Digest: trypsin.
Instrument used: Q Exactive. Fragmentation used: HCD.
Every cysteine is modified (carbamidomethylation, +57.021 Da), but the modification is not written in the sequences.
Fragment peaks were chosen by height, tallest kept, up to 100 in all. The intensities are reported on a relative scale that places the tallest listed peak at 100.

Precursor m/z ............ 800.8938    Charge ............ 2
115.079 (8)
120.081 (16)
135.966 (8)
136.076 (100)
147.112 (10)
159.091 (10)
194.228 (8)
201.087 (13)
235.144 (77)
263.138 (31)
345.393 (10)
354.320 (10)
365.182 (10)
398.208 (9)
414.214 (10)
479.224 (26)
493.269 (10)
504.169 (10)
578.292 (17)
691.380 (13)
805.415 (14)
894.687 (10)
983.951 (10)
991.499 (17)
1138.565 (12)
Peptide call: YVEAFWNLVNW(diox)K (confidence 0.90)
Modified residues: dioxidation on W11 | Backbone bonds with an ion: 9 of 11 | Neutral mass: 1599.773 Da | Order not fixed by the main ion series: Y1-V2, E3-A4
Fragment matches: Y immonium (136.08) | a2 (235.14) | b2 (263.14) | y3 (479.22) | y4 (578.29) | y7 (991.50) | F immonium (120.08) | y6 (805.42) | y5 (691.38) | int EA (201.09) | y8 (1138.57) | y2 (365.18) | y1 (147.11) | W immonium (159.09) | int WNL (414.21)